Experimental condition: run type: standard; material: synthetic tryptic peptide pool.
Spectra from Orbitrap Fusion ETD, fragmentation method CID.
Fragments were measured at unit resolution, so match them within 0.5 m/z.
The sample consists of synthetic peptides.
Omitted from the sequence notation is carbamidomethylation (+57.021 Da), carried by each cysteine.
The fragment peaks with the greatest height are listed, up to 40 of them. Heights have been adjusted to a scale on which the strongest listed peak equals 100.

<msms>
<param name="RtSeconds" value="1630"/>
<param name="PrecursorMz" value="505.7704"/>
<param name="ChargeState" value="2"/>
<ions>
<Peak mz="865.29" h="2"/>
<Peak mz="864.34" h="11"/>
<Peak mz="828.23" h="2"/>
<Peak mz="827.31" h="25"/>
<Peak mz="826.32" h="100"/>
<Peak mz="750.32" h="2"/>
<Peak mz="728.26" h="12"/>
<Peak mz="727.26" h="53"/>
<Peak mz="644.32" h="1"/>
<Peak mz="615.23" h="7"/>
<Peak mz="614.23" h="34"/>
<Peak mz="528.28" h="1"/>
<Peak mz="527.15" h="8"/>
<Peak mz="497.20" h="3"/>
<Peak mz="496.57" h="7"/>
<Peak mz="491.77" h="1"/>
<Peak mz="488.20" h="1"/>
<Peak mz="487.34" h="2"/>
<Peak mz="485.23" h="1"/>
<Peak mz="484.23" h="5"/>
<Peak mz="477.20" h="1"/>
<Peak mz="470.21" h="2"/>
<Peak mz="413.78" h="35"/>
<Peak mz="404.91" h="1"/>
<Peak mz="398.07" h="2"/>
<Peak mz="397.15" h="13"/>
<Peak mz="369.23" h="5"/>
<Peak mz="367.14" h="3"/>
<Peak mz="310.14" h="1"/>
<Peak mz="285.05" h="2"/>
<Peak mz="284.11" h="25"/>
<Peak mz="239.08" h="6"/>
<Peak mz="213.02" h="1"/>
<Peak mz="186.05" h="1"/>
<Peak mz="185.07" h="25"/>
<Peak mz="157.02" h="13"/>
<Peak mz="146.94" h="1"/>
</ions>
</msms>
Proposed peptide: AIVISCGYK
Probability: 0.99
PTMs: only the fixed ones; Molecular formula: C45H75N11O13S; Precursor error: -0.4 ppm; Matched intensity: 92%; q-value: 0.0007; Residues whose order the peaks leave open: A1-I2
Fragment ions: {"157.02": "a2", "185.07": "b2", "284.11": "b3", "310.14": "y2", "367.14": "y3", "369.23": "a4", "397.15": "b4", "398.07": "b4+i", "413.78": "y7^2", "484.23": "b5", "485.23": "b5+i", "527.15": "y4", "528.28": "y4+i", "614.23": "y5", "615.23": "y5+i", "644.32": "b6", "727.26": "y6", "728.26": "y6+i", "826.32": "y7", "827.31": "y7+i", "864.34": "b8", "865.29": "b8+i"}